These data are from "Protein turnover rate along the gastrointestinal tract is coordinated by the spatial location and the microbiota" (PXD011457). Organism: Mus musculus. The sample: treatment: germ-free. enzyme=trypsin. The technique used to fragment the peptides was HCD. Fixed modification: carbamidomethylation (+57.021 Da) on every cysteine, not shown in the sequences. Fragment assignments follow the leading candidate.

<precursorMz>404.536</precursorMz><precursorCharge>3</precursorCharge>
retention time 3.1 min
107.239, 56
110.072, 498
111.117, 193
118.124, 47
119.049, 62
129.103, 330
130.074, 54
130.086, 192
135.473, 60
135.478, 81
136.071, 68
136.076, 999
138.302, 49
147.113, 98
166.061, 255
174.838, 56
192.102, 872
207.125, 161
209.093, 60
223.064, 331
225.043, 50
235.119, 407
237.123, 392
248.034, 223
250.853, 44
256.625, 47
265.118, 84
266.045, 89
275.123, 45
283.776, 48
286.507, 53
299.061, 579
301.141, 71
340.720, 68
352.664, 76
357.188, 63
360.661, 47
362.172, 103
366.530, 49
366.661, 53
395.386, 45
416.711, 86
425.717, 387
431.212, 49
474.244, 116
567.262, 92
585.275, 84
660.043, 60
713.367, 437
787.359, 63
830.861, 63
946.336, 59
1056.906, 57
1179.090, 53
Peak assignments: 147.113 = y(1) +K | 713.367 = y(6) | 357.188 = y(6)^2+ | 425.717 = y(7)^2+ +H | 474.244 = y(8)^2+ +P | 265.118 = b(2) +YT | 362.172 = b(3) +P | 129.103 = y(1)-H2O | 130.086 = y(1)-NH3 | 416.711 = y(7)-H2O^2+ | 237.123 = a(2) | 110.072 = H immonium | 136.076 = Y immonium
Peptide call: YTPHHRTGDK - fairly high, 90%
Modified residues: none; Molecular formula: C52H78N18O16; Calculated mass: 1210.5843 Da; Cleavages seen: 4 of 9; Order not fixed by the main ion series: Y1-T2, H5-D9